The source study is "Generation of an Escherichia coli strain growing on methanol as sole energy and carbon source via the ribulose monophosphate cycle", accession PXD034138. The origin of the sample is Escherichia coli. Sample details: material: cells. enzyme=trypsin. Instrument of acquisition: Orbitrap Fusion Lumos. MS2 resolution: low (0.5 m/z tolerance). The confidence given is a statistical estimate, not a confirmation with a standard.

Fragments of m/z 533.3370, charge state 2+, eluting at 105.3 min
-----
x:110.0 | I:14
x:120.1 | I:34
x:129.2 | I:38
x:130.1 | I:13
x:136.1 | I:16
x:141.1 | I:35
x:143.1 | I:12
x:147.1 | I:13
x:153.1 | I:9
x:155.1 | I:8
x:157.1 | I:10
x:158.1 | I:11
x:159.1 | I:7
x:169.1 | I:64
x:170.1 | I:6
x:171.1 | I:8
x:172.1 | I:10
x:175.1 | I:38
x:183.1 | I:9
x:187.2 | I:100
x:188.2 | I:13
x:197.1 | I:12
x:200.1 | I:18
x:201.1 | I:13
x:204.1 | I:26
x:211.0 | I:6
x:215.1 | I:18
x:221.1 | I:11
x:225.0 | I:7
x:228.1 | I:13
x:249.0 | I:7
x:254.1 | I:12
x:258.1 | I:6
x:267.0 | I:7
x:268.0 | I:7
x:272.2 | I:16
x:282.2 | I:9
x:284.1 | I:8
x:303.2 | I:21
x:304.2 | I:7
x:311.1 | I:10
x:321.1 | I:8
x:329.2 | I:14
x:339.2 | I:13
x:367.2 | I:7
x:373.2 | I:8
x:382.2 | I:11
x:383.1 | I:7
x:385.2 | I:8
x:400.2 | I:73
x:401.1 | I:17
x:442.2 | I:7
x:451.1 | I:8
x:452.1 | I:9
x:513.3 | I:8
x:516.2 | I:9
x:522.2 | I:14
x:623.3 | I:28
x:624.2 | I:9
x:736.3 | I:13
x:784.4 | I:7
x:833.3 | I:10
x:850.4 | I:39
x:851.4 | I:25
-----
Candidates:
  PALGLTIPVGK [0.99]
Modified residues: none | Chemical formula: C50H88N12O13 | Calculated mass: 1064.6594 Da | Precursor mass error: +0.1 ppm | Taxon: Escherichia coli
What each peak is: 129.2 [y1-H2O] | 141.1 [a2] | 147.1 [y1] | 169.1 [b2] | 204.1 [y2] | 254.1 [a3] | 282.2 [b3] | 303.2 [y3] | 321.1 [b4-H2O] | 339.2 [b4] | 400.2 [y4] | 401.1 [y4 iso1] | 452.1 [b5] | 513.3 [y5] | 784.4 [y8]